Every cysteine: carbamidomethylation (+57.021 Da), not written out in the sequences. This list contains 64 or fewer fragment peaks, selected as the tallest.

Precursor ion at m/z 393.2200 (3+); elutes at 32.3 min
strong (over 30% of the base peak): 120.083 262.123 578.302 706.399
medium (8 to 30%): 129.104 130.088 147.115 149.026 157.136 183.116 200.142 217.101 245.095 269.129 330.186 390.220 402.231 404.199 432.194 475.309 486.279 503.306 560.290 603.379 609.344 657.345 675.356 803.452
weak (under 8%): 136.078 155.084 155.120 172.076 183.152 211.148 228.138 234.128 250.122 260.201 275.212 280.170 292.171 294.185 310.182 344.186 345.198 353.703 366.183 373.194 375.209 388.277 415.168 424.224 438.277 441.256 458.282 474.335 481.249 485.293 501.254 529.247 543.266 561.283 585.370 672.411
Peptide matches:
- FNLPPGNYKK, probability 99%
Mods: none
Formula: C56H84N14O14
Calculated mass: 1176.6291 Da
Share of listed intensity explained: 60%
Bond coverage: 7 of 9
Source protein: Fibroblast growth factor 1 (FGF1, P05230)
Position in protein: 16-25
Organism: Homo sapiens
Measured neutral mass: 1176.638 Da
Residues the ladder does not order: F1-N2, G6-N7
Peaks accounted for:
| m/z | ion |
|---|---|
| 120.08 | imm. F |
| 129.10 | y1-H2O |
| 130.09 | y1-NH3 |
| 136.08 | imm. Y |
| 147.12 | y1 |
| 155.08 | int. PG |
| 172.08 | int. GN |
| 183.15 | int. LP-CO |
| 200.14 | int. NL-CO |
| 211.15 | int. LP |
| 228.14 | int. NL |
| 234.13 | a2 |
| 245.10 | b2-NH3 |
| 262.12 | b2 |
| 269.13 | int. PGN |
| 275.21 | y2 |
| 292.17 | int. YK |
| 353.70 | y6^2 |
| 366.18 | int. PPGN |
| 375.21 | b3 |
| 402.23 | y7^2 |
| 432.19 | int. PGNY |
| 438.28 | y3 |
| 529.25 | int. PPGNY |
| 560.29 | int. PGNYK |
| 609.34 | y5 |
| 657.35 | int. PPGNYK |
| 706.40 | y6 |
| 803.45 | y7 |

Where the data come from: The sample is from Homo sapiens. Digest: trypsin. These are HCD spectra.